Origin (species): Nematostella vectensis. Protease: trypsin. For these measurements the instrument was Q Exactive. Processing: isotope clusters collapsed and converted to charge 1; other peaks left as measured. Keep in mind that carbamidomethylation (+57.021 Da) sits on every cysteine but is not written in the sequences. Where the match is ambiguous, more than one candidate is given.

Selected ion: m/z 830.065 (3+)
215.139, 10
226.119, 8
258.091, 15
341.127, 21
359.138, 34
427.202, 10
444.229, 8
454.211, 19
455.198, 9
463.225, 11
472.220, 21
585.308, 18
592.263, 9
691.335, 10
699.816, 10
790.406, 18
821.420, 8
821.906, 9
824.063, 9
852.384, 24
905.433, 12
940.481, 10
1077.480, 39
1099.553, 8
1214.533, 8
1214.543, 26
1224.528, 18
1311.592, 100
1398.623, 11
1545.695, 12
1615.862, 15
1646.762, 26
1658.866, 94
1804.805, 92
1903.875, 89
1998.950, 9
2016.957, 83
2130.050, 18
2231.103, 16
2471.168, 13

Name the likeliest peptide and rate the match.
#1 CPTLLVTGTFSPHGDDVVESNSR (99%)

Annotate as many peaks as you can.
y4 = 463.225, y5 = 592.263, y6 = 691.335, y7 = 790.406, y8 = 905.433, y10 = 1077.480, y11 = 1214.543, y12 = 1311.592, y13 = 1398.623, y13 2+ = 699.816, y14 = 1545.695, y16 2+ = 852.384, y17 = 1804.805, y18 = 1903.875, y19 = 2016.957, y20 = 2130.050, y21 = 2231.103, b2 = 258.091, b3 = 359.138, b4 = 472.220, b5 = 585.308, y19-H2O = 1998.950, b3-H2O = 341.127, b4-H2O = 454.211, a4 = 444.229, precursor-H2O 3+ = 824.063, internal TL = 215.139

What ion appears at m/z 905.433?
That peak, m/z 905.433, is y8: the last 8 residues (DVVESNSR), charge 1+.

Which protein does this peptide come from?
Protein NDRG3 (NEMVEDRAFT_v1g208197, A7S803), residues 213 to 235.

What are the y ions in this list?
y4, y5, y6, y7, y8, y10, y11, y12, y13, y14, y16, y17, y18, y19, y20 and y21.